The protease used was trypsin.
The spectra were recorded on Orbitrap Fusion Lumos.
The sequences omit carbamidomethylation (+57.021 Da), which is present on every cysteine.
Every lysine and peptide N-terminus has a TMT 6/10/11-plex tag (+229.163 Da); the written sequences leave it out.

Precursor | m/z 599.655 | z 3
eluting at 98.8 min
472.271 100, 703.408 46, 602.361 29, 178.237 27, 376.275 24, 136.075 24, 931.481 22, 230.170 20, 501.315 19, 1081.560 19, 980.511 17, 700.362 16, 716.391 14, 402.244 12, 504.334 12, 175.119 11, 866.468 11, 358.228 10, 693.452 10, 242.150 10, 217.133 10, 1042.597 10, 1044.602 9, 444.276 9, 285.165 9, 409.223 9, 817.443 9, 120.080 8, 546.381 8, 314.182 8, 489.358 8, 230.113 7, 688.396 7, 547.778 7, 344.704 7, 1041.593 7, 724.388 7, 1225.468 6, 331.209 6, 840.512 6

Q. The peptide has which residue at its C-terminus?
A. Arginine, R.

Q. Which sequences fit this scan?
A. QNPFTNYTTVAGVR
P(correct): 99%

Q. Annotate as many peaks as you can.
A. 120.080 (imm F); 136.075 (imm Y); 175.119 (y1); 230.170 (tag ion); 314.182 (y3-NH3); 331.209 (y3); 358.228 (b1); 402.244 (y4); 444.276 (a2); 472.271 (b2); 501.315 (y5); 602.361 (y6); 688.396 (a4); 703.408 (y7); 716.391 (b4); 817.443 (b5); 866.468 (y8); 931.481 (b6); 980.511 (y9); 1081.560 (y10)

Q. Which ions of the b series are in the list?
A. b1, b2, b4, b5 and b6.

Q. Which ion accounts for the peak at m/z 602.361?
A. m/z: 602.361 | Ion: y6 | Description: the last 6 residues (TVAGVR), charge 1+